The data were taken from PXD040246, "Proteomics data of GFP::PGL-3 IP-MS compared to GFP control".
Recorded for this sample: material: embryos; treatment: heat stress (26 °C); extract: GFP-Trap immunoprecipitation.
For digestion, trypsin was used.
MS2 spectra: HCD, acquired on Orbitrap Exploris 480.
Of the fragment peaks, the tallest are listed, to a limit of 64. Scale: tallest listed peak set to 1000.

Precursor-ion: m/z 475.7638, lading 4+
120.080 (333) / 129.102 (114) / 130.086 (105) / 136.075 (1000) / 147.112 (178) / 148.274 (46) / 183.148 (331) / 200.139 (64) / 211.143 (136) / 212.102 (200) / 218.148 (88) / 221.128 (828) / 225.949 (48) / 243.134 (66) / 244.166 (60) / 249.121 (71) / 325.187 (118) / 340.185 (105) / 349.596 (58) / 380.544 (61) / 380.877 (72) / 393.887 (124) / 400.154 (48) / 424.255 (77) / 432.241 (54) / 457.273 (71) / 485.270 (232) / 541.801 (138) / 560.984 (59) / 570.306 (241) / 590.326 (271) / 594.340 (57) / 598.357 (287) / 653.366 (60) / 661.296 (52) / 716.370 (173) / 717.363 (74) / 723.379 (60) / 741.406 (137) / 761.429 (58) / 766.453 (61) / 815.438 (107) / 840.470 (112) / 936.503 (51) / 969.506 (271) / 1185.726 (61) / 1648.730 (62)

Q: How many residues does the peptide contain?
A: 16 residues long.

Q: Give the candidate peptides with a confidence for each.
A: KNELLYPNLVHFDVAK 99%

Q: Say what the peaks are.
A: y1 (147.11) | y2 (218.15) | y4 (432.24) | y6 (716.37) | y7 (815.44) | y10²⁺ (570.31) | y10³⁺ (380.54) | b4 (485.27) | b5 (598.36) | y1-H2O (129.10) | y1-NH3 (130.09) | y2-H2O (200.14) | a4 (457.27) | int. PN (212.10) | int. EL (243.13) | int. PNL (325.19) | int. PNLV (424.26) | Imm-F (120.08) | Imm-Y (136.08) | y10³⁺ isotope (380.88)

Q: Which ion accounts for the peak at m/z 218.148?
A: Peak at m/z 218.148, assigned y2: the last 2 residues (AK), charge 1+.

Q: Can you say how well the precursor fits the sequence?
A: That is an error of +0.3 ppm, since the calculated m/z is 475.7636.